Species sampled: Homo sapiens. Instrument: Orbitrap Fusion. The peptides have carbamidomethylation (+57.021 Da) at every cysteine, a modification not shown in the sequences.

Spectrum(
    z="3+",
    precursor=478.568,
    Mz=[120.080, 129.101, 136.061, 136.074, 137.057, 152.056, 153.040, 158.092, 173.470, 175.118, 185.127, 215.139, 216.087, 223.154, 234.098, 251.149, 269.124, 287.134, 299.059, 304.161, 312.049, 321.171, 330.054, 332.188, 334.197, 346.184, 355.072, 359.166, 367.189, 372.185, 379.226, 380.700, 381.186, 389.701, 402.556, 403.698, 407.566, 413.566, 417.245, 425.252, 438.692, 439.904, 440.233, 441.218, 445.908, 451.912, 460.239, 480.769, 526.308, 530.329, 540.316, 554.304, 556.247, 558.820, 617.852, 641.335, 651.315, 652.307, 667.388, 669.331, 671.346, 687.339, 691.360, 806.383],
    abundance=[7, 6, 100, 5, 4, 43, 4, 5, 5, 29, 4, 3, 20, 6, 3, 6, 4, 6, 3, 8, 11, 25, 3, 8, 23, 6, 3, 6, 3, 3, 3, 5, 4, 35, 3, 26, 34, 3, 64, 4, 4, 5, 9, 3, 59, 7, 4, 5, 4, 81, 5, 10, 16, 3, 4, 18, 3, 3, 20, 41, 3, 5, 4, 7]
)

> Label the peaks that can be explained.
y1 +R = 175.118; y2 +E = 304.161; y3 +L = 417.245; y4 +I = 530.329; y5 +H = 667.388; y5^2 = 334.197; b3 +DSR = 359.166; y1-NH3 = 158.092; y2-NH3 = 287.134; y7-H3PO4^2 = 425.252; y10-NH3^2 = 651.315; b5-H3PO4 = 556.247; b6-H3PO4 = 669.331; b7-H3PO4 = 806.383; b7-H3PO4^2 = 403.698; b8-H3PO4^2 = 460.239; precursor-H3PO4^3 = 445.908; IH-CO internal = 223.154; IH internal = 251.149

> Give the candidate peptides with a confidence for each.
DSRQS(ph)IHILER, firm

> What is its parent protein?
Oxysterol-binding protein-related protein 6 (OSBPL6, Q9BZF3), residues 31 to 41.

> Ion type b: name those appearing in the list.
b3.

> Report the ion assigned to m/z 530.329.
m/z 530.329, ion y4, the last 4 residues (ILER), charge 1+.

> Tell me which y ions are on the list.
y1, y2, y3, y4 and y5.